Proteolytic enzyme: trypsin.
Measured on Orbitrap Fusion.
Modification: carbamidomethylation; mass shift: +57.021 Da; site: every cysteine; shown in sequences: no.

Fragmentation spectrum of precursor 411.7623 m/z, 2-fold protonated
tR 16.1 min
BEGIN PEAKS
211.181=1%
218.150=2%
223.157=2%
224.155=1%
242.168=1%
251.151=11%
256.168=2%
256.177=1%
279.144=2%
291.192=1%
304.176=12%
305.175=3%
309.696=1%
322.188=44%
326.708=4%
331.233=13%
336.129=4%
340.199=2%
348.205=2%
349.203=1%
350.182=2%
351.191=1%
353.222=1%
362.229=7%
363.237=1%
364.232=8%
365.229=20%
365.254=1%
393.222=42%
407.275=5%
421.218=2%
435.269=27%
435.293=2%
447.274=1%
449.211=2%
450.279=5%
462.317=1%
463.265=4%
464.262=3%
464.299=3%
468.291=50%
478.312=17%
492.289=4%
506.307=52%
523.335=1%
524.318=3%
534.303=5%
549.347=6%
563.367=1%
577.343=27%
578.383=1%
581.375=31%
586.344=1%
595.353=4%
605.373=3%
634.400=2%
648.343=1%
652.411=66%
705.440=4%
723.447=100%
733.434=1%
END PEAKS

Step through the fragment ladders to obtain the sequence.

In neutral form, the 2+ precursor at m/z 411.7623 has a mass of 821.510 Da.

The y ladder begins at 19.018 (water plus a proton) and is read from the C-terminus:
y2 218.150: +199.132 = maybe A + K; order not shown
y3 331.233: +113.083 = L/I
y4 468.291: +137.058 = H
y5 581.375: +113.084 = L/I
y6 652.411: +71.036 = A
y7 723.447: +71.036 = A
Step from the final y ion to the whole peptide (MH+): 99.07 = V

Reading from the N-terminal end, the b series starts at a proton (1.007):
b(n) 492.289: +491.282 = unidentified residues
b(n) 605.373: +113.084 = L/I
Delta (MH+ - H2O - last b): 199.13 = maybe A + K; order not shown

Result: VAALHL(199.132 Da), incomplete where a mass is shown. Read L as L or I.

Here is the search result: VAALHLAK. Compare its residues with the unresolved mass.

AK accounts for the 199.132 gap (calc. 199.132).
The peptide's calculated mass is 821.512 Da.

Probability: 0.99
Interpreted peaks:
mz,ion
218.150,y2
251.151,internal LH
291.192,y5²⁺
322.188,internal ALH
326.708,y6²⁺
331.233,y3
362.229,y7²⁺
364.232,internal LHL
393.222,internal AALH
435.269,internal ALHL
450.279,y4-H2O
464.299,a5
468.291,y4
492.289,b5
581.375,y5
605.373,b6
652.411,y6
723.447,y7